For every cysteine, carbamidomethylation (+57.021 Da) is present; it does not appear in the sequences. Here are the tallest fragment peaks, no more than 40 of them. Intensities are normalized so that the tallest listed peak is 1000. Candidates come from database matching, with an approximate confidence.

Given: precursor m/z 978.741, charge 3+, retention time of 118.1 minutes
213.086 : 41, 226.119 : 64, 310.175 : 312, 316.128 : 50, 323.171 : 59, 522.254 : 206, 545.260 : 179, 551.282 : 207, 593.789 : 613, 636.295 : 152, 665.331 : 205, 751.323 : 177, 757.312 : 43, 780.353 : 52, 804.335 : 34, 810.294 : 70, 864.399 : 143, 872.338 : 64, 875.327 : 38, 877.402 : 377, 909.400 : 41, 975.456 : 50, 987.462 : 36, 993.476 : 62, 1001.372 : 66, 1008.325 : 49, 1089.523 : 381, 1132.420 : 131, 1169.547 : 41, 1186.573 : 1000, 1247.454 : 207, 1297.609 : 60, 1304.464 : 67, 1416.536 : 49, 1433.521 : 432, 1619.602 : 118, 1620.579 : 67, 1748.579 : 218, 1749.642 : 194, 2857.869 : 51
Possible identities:
* KPDDWDDEMDGEWEPPQIDNPDYK [99%]
Formula: C128H176N30O48S | Explained intensity: 76% | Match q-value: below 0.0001 | Protein: Calreticulin (MEDL_18512, A0A8S3R7D4) | Residues: 249-272 | Measured neutral mass: 2933.201 Da
Peak assignments:
310.175 y2
522.254 y4
636.295 y5
751.323 y6
864.399 y7
1089.523 y9
545.260 y9++
1186.573 y10
593.789 y10++
757.312 b6
872.338 b7
1001.372 b8
1132.420 b9
1247.454 b10
1304.464 b11
1433.521 b12
1619.602 b13
810.294 b13++
1169.547 y10-NH3
1297.609 y11-H2O
323.171 b3-H2O
213.086 int. PD
226.119 int. PQ
316.128 int. EW
551.282 int. PPQID

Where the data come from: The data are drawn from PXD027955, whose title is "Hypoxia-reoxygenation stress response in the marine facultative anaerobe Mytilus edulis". The sample analysed here came from Mytilus edulis. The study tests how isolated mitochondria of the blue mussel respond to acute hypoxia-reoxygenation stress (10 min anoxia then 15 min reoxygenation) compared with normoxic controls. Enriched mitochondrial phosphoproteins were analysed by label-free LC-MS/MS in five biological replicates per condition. Conditions of this sample: material: digestive gland mitochondria; extract: phosphoprotein enrichment; treatment: normoxic control. Protease: trypsin. Instrument used: Q Exactive.